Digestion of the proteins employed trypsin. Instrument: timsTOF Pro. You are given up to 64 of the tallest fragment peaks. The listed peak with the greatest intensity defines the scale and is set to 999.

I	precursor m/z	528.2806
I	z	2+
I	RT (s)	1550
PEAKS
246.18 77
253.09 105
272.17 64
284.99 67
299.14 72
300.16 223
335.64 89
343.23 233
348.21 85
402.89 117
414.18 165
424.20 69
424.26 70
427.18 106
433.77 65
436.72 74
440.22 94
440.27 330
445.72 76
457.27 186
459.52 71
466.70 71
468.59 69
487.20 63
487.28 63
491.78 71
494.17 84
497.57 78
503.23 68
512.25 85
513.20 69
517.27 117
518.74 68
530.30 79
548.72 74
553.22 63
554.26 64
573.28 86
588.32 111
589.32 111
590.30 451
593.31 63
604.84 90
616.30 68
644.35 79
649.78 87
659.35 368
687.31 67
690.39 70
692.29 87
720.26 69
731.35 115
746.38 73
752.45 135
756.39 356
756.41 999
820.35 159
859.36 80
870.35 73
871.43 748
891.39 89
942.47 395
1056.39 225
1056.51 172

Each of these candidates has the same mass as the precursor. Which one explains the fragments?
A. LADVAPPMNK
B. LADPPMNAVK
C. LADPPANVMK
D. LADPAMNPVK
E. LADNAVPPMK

D, LADPAMNPVK. b and y ions with a match: 4 for A, 6 for B, 5 for C, 9 for D and 4 for E.

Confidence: 0.99
Peak labels: 246.18 (y2), 300.16 (b3), 343.23 (y3), 414.18 (int(PAMN)), 457.27 (y4), 588.32 (y5), 659.35 (y6), 756.41 (y7), 871.43 (y8), 942.47 (y9)